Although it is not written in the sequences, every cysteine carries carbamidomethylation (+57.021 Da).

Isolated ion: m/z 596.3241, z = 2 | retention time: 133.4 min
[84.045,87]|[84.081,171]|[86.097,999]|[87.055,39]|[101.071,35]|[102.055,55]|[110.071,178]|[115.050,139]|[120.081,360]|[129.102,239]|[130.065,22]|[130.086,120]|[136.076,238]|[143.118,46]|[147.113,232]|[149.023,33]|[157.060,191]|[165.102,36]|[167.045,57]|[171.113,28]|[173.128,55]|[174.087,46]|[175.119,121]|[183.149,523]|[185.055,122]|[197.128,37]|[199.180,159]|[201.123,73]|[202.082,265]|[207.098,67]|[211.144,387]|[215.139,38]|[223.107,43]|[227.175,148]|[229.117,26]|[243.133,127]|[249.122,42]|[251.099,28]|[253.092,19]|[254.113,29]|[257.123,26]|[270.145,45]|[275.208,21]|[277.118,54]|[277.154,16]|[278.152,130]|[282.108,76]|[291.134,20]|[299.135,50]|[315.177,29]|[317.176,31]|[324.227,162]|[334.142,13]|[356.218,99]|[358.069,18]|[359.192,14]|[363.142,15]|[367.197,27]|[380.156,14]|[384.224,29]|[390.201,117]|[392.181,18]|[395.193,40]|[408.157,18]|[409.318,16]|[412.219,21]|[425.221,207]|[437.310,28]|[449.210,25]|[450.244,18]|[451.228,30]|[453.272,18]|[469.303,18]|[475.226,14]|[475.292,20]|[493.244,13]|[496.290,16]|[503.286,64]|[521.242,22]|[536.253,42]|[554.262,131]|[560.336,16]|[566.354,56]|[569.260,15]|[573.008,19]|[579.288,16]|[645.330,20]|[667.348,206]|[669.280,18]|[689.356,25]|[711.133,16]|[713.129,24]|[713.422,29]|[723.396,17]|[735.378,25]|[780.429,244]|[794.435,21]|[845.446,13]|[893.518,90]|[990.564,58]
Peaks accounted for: y(1) at 147.113, y(2) at 278.152, y(3) at 425.221, y(4) at 554.262, y(5) at 667.348, y(6) at 780.429, y(7) at 893.518, y(8) at 990.564, b(2) at 202.082, b(3) at 299.135, b(4) at 412.219, y(1)-H2O at 129.102, y(1)-NH3 at 130.086, y(4)-H2O at 536.253, b(2)-NH3 at 185.055, b(3)-NH3 at 282.108, b(4)-NH3 at 395.193, a(2) at 174.087, a(4) at 384.224, internal PL-CO at 183.149, internal LI-CO at 199.180, internal PL at 211.144, internal IE-CO at 215.139, internal LI at 227.175, internal IE at 243.133, internal EF-CO at 249.122, internal EF at 277.118, internal PLI at 324.227, internal IIE at 356.218, internal IEF at 390.201, internal EFM at 408.157, internal PLII at 437.310, internal LIIE at 469.303, internal IIEF at 503.286, internal IEFM at 521.242, internal PLIIE at 566.354, internal PLIIEF at 713.422, imm E-H2O at 84.045, imm K-NH3 at 84.081, imm L/I at 86.097, imm N at 87.055, imm E at 102.055, imm F at 120.081
Peptide: SNPLIIEFMK
ID confidence: very high
Modified residues: none
Molecular formula: C55H90N12O15S
Calculated mass: 1190.6369 Da
Precursor error: -2.8 ppm
Matched intensity: 73%
Bond coverage: 8 of 9
Measured neutral mass: 1190.634 Da
Residues the ladder does not order: S1-N2

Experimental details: Sample: Schistosoma mansoni. The enzyme used for digestion was trypsin.